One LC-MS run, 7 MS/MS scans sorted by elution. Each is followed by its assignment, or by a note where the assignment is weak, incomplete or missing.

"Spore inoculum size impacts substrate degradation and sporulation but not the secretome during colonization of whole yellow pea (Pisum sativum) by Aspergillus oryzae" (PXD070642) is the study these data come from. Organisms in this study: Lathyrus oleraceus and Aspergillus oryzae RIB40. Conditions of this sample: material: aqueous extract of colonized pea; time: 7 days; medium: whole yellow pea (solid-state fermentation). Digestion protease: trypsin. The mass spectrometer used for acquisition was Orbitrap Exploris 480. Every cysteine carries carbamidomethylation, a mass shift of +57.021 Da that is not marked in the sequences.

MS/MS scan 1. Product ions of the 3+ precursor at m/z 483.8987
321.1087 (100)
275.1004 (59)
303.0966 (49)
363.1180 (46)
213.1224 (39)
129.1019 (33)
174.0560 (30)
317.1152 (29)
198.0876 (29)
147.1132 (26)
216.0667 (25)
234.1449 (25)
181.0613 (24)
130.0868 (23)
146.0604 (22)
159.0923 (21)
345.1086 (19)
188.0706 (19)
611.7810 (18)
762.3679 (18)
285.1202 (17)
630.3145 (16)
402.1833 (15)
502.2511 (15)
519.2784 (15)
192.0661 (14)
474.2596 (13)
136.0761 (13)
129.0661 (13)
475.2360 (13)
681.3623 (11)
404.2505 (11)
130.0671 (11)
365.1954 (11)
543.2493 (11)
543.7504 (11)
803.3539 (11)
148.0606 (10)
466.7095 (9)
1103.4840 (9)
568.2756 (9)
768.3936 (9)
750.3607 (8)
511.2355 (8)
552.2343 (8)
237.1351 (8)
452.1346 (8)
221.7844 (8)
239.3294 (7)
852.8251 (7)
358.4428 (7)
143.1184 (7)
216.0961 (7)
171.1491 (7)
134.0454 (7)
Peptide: GAVHHWDQN(deam)GLSK, 99%
From protein: DNA, SC102 (AO090102000079, Q2UB76)
Assigned peaks:
129.07 b(2)+
129.10 y(1)-H2O+
130.09 y(1)-NH3+
147.11 y(1)+
159.09 immonium W
234.14 y(2)+
365.20 b(4)+
402.18 b(7)++
404.25 y(4)+
474.26 a(5)+
502.25 b(5)+
519.28 y(5)+
543.25 y(9)++
543.75 y(9)++ isotope
552.23 b(10)++
611.78 y(10)++
630.31 y(6)-NH3+
762.37 y(7)+
803.35 b(7)+
1103.48 b(10)+

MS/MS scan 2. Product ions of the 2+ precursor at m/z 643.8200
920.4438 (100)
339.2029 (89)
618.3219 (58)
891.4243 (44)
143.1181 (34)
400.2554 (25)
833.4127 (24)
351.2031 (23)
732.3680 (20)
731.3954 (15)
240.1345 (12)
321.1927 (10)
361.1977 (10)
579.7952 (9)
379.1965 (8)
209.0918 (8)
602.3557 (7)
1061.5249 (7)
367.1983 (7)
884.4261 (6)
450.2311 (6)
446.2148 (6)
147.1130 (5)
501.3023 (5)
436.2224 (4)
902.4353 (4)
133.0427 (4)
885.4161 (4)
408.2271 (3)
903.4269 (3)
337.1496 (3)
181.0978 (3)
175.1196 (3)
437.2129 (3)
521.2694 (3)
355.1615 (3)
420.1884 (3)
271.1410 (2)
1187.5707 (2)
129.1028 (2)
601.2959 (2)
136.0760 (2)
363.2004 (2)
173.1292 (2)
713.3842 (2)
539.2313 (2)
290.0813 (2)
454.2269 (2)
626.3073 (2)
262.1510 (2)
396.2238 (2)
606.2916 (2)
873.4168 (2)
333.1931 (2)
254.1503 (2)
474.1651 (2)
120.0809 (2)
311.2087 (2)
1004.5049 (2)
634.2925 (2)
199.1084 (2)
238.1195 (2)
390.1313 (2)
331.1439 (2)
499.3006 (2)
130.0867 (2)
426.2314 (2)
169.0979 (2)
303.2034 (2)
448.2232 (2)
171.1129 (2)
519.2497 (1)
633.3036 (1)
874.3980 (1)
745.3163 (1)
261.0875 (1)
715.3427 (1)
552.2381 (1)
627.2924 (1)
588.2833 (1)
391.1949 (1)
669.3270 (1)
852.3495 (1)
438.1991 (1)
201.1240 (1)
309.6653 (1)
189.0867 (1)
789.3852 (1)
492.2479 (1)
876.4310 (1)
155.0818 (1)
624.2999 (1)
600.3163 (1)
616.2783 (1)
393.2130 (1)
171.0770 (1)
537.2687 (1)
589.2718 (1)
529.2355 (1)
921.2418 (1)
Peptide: VD(-h2o)GISTNPASTSR, 85%
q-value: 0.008; From protein: SspA (sspA, C5H8J4)
Assigned peaks:
169.10 a(2)+
175.12 y(1)+
262.15 y(2)+
309.67 y(6)++
339.20 a(4)+
355.16 int(D(-h2o)GIS)
363.20 y(3)+
367.20 b(4)+
436.22 b(5)-H2O+
450.23 y(4)+
454.23 b(5)+
521.27 y(5)+
537.27 b(6)-H2O+
600.32 y(6)-H2O+
601.30 y(6)-NH3+
618.32 y(6)+
669.33 b(7)+
715.34 y(7)-NH3+
732.37 y(7)+
833.41 y(8)+
902.44 y(9)-H2O+
903.43 y(9)-NH3+
920.44 y(9)+
1187.57 y(12)+

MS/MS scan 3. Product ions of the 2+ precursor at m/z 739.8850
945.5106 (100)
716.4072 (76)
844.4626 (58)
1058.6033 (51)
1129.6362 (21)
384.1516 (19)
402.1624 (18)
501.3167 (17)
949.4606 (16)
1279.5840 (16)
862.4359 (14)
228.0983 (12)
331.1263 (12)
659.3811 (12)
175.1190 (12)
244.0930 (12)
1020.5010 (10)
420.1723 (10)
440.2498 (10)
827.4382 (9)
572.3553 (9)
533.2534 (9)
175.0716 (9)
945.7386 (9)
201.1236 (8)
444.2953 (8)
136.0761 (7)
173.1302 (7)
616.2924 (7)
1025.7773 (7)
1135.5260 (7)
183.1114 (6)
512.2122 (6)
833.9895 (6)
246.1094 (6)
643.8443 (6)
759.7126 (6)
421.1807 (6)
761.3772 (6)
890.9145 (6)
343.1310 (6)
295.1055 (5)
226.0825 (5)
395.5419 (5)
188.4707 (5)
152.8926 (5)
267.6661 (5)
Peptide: SSSSALTQGSAGGVLR at M+1, 99%
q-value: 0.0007; From protein: DNA, SC111 (AO090701000505, Q2U8A8)
Assigned peaks:
175.07 b(2)+
175.12 y(1)+
228.10 int(SSA-H2O)
244.09 b(3)-H2O+
246.11 int(SSA)
331.13 b(4)-H2O+
402.16 b(5)-H2O+
420.17 b(5)+
444.30 y(4)+
501.32 y(5)+
533.25 b(6)+
572.36 y(6)+
616.29 b(7)-H2O+
643.84 y(14)-NH3++
659.38 y(7)+
716.41 y(8)+
827.44 y(9)-NH3+
844.46 y(9)+
945.51 y(10)+
1058.60 y(11)+
1129.64 y(12)+

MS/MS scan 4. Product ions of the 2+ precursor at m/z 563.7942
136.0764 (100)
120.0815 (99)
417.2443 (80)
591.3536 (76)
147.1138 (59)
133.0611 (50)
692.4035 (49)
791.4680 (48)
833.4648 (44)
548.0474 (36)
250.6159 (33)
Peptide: TSM(ox)VTPLSFK, 90%
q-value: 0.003; From protein: DNA, SC138 (AO090138000196, Q2U1K8)
Assigned peaks:
120.08 immonium F
147.11 y(1)+
591.35 y(5)+
692.40 y(6)+
791.47 y(7)+

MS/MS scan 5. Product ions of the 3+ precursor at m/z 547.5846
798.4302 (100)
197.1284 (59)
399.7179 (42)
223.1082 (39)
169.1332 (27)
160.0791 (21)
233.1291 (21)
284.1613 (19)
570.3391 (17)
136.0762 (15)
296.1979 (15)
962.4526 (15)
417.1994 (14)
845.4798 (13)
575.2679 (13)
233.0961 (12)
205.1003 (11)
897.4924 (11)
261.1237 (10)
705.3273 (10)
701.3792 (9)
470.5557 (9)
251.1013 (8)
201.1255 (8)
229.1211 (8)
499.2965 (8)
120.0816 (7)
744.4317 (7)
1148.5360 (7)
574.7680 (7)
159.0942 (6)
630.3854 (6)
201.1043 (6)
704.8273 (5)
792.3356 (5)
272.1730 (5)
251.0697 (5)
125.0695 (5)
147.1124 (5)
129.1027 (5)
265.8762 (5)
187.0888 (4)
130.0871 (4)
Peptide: MTPYWGLGYHQCK, 85%
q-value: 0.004; From protein: DNA, SC038 (AO090038000471, Q2U2F8); Termini: one end was not made by the enzyme
Assigned peaks:
129.10 y(1)-H2O+
130.09 y(1)-NH3+
136.08 immonium Y
147.11 y(1)+
159.09 immonium W
205.10 a(2)+
233.10 b(2)+
574.77 y(9)++
704.83 y(11)++
792.34 y(6)+
962.45 y(8)+
1148.54 y(9)+

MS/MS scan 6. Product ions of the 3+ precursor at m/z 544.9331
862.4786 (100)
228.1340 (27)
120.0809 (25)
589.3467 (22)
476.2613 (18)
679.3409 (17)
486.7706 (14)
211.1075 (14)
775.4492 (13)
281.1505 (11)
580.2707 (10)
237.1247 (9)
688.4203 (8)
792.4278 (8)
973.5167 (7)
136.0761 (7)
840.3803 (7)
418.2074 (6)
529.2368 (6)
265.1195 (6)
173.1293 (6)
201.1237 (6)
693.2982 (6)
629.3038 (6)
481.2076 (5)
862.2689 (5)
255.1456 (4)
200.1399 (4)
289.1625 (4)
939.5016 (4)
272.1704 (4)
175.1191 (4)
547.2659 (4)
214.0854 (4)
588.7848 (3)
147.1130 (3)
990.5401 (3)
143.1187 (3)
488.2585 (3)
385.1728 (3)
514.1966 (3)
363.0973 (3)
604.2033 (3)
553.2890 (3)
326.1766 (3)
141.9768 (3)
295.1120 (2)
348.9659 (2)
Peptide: DIDHVVIFM(ox)QENR at M+1, 99%
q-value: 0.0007; From protein: DNA, SC005 (AO090005001097, Q2UQU5)
Assigned peaks:
120.08 immonium F
175.12 y(1)+
201.12 a(2)+
211.11 b(2)-H2O+
265.12 y(4)-NH3++
289.16 y(2)+
418.21 y(3)+
481.21 b(4)+
529.24 y(4)-NH3+
580.27 b(5)+
629.30 y(5)-CH4SO+
679.34 b(6)+
693.30 y(5)+
792.43 b(7)+
840.38 y(6)+
939.50 b(8)+

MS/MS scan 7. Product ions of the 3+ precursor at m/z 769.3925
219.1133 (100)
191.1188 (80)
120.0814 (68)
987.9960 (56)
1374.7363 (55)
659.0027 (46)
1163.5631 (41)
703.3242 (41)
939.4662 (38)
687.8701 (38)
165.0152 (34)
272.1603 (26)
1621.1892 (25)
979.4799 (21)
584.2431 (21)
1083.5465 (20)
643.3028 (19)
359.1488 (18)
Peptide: AFLPSGSGNTPFTSTLHTTLEK, 60%
Assigned peaks:
120.08 immonium F
191.12 a(2)+
219.11 b(2)+
659.00 y(19)+++
687.87 y(12)++
939.47 y(18)++
979.48 y(19)-NH3++
988.00 y(19)++
1374.74 y(12)+